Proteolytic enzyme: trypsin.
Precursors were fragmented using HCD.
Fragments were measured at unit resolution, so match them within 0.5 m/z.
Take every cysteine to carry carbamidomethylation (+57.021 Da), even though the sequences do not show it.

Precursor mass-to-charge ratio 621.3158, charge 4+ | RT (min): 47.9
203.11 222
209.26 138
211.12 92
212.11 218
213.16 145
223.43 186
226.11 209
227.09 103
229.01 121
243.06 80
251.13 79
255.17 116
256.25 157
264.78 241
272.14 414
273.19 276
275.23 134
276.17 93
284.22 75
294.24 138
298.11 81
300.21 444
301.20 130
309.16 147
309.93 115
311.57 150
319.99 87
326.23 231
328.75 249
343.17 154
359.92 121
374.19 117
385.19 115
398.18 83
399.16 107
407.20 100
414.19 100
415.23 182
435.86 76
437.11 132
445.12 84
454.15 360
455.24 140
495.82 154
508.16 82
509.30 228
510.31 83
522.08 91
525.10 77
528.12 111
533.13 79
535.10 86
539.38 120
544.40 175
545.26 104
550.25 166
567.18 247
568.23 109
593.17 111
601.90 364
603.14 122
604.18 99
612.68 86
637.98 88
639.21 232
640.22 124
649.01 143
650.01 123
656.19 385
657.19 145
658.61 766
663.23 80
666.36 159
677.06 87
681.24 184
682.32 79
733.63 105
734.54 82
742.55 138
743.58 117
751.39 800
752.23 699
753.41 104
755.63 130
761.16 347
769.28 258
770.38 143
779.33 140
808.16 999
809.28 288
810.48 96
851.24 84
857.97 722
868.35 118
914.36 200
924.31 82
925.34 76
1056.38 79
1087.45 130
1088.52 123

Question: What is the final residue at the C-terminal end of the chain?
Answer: K = lysine.

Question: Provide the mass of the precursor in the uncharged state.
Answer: Computed: 2481.234 Da. Method: (m/z − 1.00728) × 4.

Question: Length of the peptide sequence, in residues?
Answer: Its length is 21 residues.

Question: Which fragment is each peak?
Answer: 275.23 [y2]; 509.30 [y4]; 681.24 [y6]; 924.31 [y8]; 1087.45 [y9]; 601.90 [y10^2+]; 658.61 [y11^2+]; 751.39 [y12^2+]; 808.16 [y13^2+]; 761.16 [y19^3+]; 203.11 [b2]; 300.21 [b3]; 414.19 [b4]; 528.12 [b5]; 656.19 [b6]; 769.28 [b7]; 868.35 [b8]; 663.23 [y6-18]; 272.14 [a3]; 510.31 [y4 13C]; 657.19 [b6 13C]; 682.32 [y6 13C]; 770.38 [b7 13C]

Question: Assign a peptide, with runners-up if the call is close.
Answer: {"MAPNNQLVIWLDYDKGDSFKK": "99%"}

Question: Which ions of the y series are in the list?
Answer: y2, y4, y6, y8, y9, y10, y11, y12, y13 and y19.

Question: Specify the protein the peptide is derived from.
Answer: Protein translocase subunit SecDF (secDF, O32047), residues 167 to 187.

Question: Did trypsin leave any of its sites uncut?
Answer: 2 (after K15 and K20).

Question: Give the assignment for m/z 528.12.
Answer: m/z 528.12 is b5: the first 5 residues (MAPNN), charge 1+.